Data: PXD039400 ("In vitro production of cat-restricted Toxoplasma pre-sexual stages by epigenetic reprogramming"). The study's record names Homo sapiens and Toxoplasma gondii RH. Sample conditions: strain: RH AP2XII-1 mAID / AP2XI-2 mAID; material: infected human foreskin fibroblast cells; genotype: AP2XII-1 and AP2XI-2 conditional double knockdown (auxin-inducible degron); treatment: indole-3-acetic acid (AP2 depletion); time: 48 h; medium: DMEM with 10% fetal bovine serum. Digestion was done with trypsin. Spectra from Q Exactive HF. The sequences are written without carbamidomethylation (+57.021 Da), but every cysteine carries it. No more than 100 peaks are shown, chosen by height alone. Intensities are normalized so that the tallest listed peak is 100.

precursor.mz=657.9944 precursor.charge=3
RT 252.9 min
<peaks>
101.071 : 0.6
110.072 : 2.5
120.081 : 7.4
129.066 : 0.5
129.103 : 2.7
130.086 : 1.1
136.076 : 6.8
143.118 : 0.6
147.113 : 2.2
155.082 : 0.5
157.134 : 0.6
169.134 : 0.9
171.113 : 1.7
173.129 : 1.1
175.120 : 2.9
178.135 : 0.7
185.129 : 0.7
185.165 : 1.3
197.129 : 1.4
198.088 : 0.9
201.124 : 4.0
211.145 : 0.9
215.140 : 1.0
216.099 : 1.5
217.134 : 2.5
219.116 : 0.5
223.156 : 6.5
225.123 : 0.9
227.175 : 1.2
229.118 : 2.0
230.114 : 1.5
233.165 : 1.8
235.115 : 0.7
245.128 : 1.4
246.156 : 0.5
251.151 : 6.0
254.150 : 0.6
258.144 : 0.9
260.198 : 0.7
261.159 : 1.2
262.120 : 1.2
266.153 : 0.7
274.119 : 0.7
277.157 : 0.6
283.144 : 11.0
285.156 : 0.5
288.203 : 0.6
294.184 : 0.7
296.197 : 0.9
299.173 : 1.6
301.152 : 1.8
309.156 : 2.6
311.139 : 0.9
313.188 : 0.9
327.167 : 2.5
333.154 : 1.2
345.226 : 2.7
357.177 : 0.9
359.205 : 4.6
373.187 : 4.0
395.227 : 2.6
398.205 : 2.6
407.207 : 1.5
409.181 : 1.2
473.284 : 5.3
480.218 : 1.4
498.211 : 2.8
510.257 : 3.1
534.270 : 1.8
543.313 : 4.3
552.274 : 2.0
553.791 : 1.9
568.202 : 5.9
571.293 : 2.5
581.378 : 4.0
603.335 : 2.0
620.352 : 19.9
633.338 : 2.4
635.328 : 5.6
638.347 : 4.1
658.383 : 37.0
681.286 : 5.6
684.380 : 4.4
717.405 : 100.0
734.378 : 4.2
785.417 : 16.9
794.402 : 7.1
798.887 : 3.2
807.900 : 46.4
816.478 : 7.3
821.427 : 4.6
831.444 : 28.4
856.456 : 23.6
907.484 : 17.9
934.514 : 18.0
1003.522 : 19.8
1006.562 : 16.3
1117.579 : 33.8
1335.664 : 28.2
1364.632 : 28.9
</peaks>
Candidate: YFPTQAFNFAFKDTFK (confident)
PTMs: none; Calculated monoisotopic mass: 1970.9567 Da; Mass error: +2.4 ppm; Bonds covered: 11 of 15; Source protein: ADP/ATP translocase (BN1205_001930, B9PRA8); Location: 99-114; Taxon: Toxoplasma gondii
Assignments: 147.113 (y1), 294.184 (y2), 395.227 (y3), 510.257 (y4), 638.347 (y5), 785.417 (y6), 856.456 (y7), 1003.522 (y8), 1117.579 (y9), 1335.664 (y11), 311.139 (b2), 129.103 (y1-H2O), 130.086 (y1-NH3), 277.157 (y2-NH3), 620.352 (y5-H2O), 283.144 (a2), 301.152 (internal TQA), 309.156 (internal PTQ-H2O), 327.167 (internal PTQ), 333.154 (internal AFN), 398.205 (internal PTQA), 101.071 (immonium Q), 120.081 (immonium F), 136.076 (immonium Y)
Looks chimeric with: HISCPLLILHAEDDPVVPFQLGR/4 at m/z 657.35, with 175.120 (y1), 251.151 (b2), 345.226 (y3), 473.284 (y4), 498.211 (b4), 717.405 (y6), 821.427 (b7), 934.514 (b8)